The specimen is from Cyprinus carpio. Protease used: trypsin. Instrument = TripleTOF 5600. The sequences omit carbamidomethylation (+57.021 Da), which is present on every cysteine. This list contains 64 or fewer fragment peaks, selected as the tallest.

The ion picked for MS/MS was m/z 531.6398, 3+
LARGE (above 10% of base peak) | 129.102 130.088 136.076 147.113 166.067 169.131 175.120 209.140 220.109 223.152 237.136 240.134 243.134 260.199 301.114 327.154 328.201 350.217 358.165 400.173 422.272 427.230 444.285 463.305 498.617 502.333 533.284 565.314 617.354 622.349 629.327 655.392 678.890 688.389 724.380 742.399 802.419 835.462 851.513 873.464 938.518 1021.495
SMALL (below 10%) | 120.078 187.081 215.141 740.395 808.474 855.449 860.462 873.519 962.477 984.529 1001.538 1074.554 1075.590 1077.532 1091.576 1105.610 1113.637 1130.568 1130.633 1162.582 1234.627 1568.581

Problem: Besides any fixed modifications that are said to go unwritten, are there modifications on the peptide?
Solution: No modifications to list.

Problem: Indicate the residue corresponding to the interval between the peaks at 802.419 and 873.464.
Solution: For a gap of 71.045, the match is alanine (A), with residue mass 71.037.

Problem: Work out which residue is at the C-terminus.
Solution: K, that is, lysine.

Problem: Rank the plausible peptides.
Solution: VHLLEKANADLELK
Probability: 99%

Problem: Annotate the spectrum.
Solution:
m/z 147.113: y1
m/z 260.199: y2
m/z 502.333: y4
m/z 617.354: y5
m/z 688.389: y6
m/z 802.419: y7
m/z 873.464: y8
m/z 622.349: y11++
m/z 678.890: y12++
m/z 498.617: y13+++
m/z 237.136: b2
m/z 350.217: b3
m/z 463.305: b4
m/z 1091.576: b10
m/z 129.102: y1-H2O
m/z 130.088: y1-NH3
m/z 855.449: y8-H2O
m/z 984.529: y9-NH3
m/z 223.152: b4-H2O++
m/z 1074.554: b10-NH3
m/z 209.140: a2
m/z 301.114: internal NAD